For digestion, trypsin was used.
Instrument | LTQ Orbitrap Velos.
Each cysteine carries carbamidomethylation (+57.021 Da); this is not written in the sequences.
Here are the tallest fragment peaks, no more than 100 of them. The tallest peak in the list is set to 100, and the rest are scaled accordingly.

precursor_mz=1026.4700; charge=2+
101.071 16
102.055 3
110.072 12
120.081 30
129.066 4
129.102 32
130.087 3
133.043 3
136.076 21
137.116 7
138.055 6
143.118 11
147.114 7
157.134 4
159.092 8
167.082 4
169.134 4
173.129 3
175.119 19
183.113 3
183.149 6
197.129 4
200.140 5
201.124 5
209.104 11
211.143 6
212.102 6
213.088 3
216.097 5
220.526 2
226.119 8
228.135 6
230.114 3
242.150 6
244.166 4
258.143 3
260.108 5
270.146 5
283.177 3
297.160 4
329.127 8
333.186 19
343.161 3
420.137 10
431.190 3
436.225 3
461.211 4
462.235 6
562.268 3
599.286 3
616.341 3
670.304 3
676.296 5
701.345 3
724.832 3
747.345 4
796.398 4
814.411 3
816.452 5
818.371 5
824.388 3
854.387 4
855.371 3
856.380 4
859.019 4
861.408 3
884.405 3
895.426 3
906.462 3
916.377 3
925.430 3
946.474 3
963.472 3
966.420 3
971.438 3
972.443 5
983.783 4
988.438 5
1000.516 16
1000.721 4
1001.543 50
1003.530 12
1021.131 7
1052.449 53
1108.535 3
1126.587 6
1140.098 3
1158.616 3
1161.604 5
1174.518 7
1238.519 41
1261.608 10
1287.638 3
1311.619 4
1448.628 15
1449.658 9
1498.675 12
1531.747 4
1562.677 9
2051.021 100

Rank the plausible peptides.
AVDGFGGPIWSM[Oxidation]AANNDGTR [0.99]

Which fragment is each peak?
- y1, 175.12
- y3, 333.19
- y5, 562.27
- y6, 676.30
- y7, 747.35
- y8, 818.37
- y10, 1052.45
- y11, 1238.52
- y13^2+, 724.83
- y15, 1562.68
- b4, 343.16
- b9, 814.41
- y4-17, 431.19
- y10-64, 988.44
- y11-64, 1174.52
- b9-18, 796.40
- a2, 143.12
- a3, 258.14
- int GGP, 212.10
- imm F, 120.08
- imm W, 159.09